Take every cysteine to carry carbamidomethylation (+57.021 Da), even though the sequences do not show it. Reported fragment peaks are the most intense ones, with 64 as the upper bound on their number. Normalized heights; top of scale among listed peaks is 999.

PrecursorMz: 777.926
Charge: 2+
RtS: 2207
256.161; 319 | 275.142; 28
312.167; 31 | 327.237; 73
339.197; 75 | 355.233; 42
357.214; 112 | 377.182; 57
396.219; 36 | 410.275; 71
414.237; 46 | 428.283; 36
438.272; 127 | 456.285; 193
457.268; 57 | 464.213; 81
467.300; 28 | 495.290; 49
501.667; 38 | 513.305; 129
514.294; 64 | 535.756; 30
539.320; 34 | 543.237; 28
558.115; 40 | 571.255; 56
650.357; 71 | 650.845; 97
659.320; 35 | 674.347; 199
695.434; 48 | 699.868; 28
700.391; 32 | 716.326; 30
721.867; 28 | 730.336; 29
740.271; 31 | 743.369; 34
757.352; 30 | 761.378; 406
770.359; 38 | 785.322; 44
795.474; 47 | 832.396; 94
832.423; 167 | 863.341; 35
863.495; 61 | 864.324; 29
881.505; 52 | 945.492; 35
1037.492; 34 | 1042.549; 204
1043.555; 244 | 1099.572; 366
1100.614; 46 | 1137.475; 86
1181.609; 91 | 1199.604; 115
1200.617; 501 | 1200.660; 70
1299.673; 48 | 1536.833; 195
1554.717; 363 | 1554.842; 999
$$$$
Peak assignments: 256.16 -> b3; 327.24 -> a4; 355.23 -> b4; 357.21 -> int. GVVT; 377.18 -> y3; 428.28 -> a5; 438.27 -> b5-18; 456.29 -> b5; 464.21 -> y4; 495.29 -> b6-18; 513.31 -> b6; 650.36 -> y13^2+; 674.35 -> y6; 743.37 -> y7-18; 761.38 -> y7; 832.42 -> y8; 863.50 -> b10-18; 881.51 -> b10; 945.49 -> y9; 1042.55 -> y10; 1043.56 -> y10 isotope; 1099.57 -> y11; 1200.62 -> y12; 1299.67 -> y13; 1554.84 -> precursor
Peptide candidates:
1) VGVVTGPLASPISSDR, 99%
Monoisotopic mass: 1553.8413 Da | Share of listed intensity explained: 66% | Bond coverage: 10 of 15 | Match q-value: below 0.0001 | Protein: LacI-family transcriptional regulator (CCNA_01699, A0A0H3CA26) | Location: 181-196 | Protein's organism: Caulobacter vibrioides | Order taken from the database: V1-V3, P11-I12, S14-R16

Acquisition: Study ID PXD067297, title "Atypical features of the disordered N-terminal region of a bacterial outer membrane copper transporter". Biological source: Caulobacter vibrioides NA1000. Protein digestion was performed with trypsin. The spectra were recorded on timsTOF Pro.